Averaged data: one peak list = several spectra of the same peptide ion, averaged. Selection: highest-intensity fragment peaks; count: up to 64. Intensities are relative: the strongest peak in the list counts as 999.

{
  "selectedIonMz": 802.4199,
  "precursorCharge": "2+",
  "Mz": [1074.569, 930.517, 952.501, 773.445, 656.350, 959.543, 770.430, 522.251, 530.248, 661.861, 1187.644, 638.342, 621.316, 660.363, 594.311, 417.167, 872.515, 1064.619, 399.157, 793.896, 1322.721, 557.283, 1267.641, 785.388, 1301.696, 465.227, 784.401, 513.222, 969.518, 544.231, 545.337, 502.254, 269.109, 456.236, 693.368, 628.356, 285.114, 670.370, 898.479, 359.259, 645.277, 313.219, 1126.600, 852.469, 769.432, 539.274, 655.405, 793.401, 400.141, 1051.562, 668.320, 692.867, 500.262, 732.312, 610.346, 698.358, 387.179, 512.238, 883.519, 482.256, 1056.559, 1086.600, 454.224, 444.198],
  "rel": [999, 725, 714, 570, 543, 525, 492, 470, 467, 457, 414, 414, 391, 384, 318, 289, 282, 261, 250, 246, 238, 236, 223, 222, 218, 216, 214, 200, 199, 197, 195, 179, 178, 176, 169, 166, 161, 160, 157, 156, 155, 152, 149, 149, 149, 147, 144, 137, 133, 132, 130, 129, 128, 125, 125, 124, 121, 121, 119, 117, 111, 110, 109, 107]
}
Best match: NSTNIDSVIDWLVK
Match probability: 99%
Chemical formula: C71H114N18O24
Calculated monoisotopic mass: 1602.8253 Da
Matched intensity: 42%
Backbone bonds with an ion: 9 of 13
Fragment ions: 285.114 -> b3-H2O | 359.259 -> y3 | 399.157 -> b4-H2O | 400.141 -> b4-NH3 | 417.167 -> b4 | 444.198 -> TNID internal | 502.254 -> a5 | 512.238 -> b5-H2O | 513.222 -> b5-NH3 | 530.248 -> b5 | 545.337 -> y4 | 645.277 -> b6 | 660.363 -> y5 | 692.867 -> y12-H2O++ | 693.368 -> y12-NH3++ | 732.312 -> b7 | 773.445 -> y6 | 793.401 -> precursor-H2O++ | 793.896 -> precursor-NH3++ | 872.515 -> y7 | 959.543 -> y8 | 1056.559 -> y9-H2O | 1074.569 -> y9 | 1187.644 -> y10 | 1301.696 -> y11

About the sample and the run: The sample analysed here came from Zea mays. Ion dissociation was performed by CID.